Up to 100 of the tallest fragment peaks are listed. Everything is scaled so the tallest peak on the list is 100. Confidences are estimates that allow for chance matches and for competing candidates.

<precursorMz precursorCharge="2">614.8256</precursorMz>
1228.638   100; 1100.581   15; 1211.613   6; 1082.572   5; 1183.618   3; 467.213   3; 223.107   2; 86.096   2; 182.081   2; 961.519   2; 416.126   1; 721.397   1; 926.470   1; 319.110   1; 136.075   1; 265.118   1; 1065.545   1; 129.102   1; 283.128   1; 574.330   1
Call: SYTRFSLARQ - very likely, 90%
Formula: C54H85N17O16 | Calculated mass: 1227.6360 Da | Intensity explained: 77% | Bond coverage: 4 of 9 | Protein: Transferrin receptor protein 1 (TFRC, P02786) | Location: 19-28
Peak labels:
- immonium L/I, 86.096
- immonium Y, 136.075
- a2, 223.107
- y5, 574.330
- y6, 721.397
- b8, 926.470
- y8-NH3, 961.519
- b9-NH3, 1065.545
- b9, 1082.572
- prec, 1228.638

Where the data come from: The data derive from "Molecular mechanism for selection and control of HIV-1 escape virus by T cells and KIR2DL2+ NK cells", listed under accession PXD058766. Species listed for the study: Homo sapiens and Human immunodeficiency virus 1. No protease step here; the peptides were measured undigested. Run on Q Exactive HF.